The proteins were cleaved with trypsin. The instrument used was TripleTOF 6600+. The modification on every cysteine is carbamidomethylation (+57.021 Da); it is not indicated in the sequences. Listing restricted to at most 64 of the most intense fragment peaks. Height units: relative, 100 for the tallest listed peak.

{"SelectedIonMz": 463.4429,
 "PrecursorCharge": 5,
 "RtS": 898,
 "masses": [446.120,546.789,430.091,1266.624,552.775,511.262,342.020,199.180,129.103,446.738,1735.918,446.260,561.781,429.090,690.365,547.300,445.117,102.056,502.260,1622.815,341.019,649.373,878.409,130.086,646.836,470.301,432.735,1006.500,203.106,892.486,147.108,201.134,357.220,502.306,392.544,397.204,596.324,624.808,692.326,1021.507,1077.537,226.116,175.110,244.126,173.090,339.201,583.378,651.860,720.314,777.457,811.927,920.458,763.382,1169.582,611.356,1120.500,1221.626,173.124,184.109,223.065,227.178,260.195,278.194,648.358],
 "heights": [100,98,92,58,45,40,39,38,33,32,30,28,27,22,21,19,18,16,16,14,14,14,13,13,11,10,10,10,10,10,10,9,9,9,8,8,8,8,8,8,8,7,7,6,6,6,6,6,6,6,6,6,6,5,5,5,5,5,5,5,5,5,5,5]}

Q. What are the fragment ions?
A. 102.056 E immonium | 129.103 y1-H2O | 130.086 y1-NH3 | 175.110 a2 | 203.106 b2 | 260.195 y2 | 397.204 b8^2 | 446.738 b9^2 | 502.260 b10-H2O^2 | 502.306 y4 | 511.262 b10^2 | 546.789 y9^2 | 552.775 b11-H2O^2 | 561.781 b11^2 | 596.324 y10^2 | 646.836 b13^2 | 649.373 y5 | 777.457 y6 | 892.486 y7 | 1021.507 b10 | 1221.626 b12

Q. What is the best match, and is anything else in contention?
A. TTGKPHGNVETVAEDKFNQIK (confidence 99%)

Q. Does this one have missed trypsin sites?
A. Missed sites: 1, after K16.

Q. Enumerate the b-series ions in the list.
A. b2, b8, b9, b10, b11, b12 and b13.